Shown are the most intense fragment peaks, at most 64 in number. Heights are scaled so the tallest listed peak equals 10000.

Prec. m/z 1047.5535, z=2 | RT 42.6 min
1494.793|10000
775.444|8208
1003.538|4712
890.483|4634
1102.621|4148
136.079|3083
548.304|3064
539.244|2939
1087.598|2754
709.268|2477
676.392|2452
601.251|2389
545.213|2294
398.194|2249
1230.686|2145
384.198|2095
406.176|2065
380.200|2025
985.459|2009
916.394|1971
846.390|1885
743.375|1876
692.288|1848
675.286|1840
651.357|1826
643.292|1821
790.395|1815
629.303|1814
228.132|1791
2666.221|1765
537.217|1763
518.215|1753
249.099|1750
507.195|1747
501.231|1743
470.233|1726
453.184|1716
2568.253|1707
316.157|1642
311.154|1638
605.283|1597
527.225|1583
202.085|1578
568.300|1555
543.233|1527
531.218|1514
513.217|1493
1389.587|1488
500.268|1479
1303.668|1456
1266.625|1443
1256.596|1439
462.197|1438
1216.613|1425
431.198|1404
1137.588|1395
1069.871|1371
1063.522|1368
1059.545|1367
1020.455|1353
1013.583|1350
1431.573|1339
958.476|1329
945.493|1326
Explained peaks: y6 (775.444), b8-18 (846.390), y7 (890.483), y8 (1003.538), y9 (1102.621), y10 (1230.686), y12 (1494.793)
Match: DGLNSLTYQVLDVQRYPL
Confidence in the match: very likely
Modifications: none | Elemental formula: C94H148N24O30 | Theoretical neutral mass: 2093.0793 Da | Error: +6.3 ppm | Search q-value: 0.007 | Organism: Homo sapiens | Measured neutral mass: 2093.092 Da

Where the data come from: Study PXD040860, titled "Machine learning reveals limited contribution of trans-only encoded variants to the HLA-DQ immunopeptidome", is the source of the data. Organism(s): Homo sapiens. Sample preparation did not include digestion with a protease. Which instrument? TripleTOF 5600.